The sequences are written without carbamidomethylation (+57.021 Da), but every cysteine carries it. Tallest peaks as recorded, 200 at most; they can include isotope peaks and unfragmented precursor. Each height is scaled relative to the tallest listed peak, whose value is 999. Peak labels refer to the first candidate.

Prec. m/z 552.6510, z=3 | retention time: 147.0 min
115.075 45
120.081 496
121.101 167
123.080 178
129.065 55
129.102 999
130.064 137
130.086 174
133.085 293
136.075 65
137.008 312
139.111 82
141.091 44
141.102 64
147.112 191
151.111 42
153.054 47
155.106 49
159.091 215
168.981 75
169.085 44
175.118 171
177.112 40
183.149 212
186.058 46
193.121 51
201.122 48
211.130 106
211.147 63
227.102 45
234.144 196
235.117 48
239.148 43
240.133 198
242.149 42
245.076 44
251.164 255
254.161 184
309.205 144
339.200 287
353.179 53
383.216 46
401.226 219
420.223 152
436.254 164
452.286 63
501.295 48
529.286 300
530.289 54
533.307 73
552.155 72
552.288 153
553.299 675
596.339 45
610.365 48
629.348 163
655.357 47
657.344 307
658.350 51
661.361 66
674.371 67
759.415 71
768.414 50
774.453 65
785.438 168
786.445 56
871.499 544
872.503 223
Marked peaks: 147.112 is y1, 234.144 is y2, 420.223 is y3, 533.307 is y4, 661.361 is y5, 774.453 is y6, 871.499 is y7, 436.254 is y7²⁺, 254.161 is b2, 401.226 is b3, 529.286 is b4, 657.344 is b5, 785.438 is b6, 129.102 is y1-H2O, 130.086 is y1-NH3, 383.216 is b3-H2O, 768.414 is b6-NH3, 501.295 is a4, 629.348 is a5, 242.149 is int(LQ), 339.200 is int(PLQ), 452.286 is int(PLQL), 120.081 is imm F, 159.091 is imm W, 530.289 is b4 M+1, 658.350 is b5 M+1, 786.445 is b6 M+1, 872.503 is y7 M+1
Best hit: RPFQQKPLQLWSK (99%)
Mods: none
Calculated monoisotopic mass: 1654.9307 Da
Error: +0.3 ppm
Intensity explained: 56%
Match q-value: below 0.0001
Precursor neutral mass: 1654.931 Da

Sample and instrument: Organisms in this study: Macaca mulatta and Rattus norvegicus. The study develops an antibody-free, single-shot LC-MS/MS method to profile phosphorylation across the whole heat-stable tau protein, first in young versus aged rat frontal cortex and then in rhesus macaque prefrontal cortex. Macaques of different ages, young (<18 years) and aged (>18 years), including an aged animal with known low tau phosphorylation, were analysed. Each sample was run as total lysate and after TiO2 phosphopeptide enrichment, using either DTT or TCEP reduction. The sample: material: dorsolateral prefrontal cortex; time: 25.3 years of age; age group: aged; extract: heat-stable fraction, total lysate (unenriched). The digestion used trypsin. These spectra were measured on Q Exactive.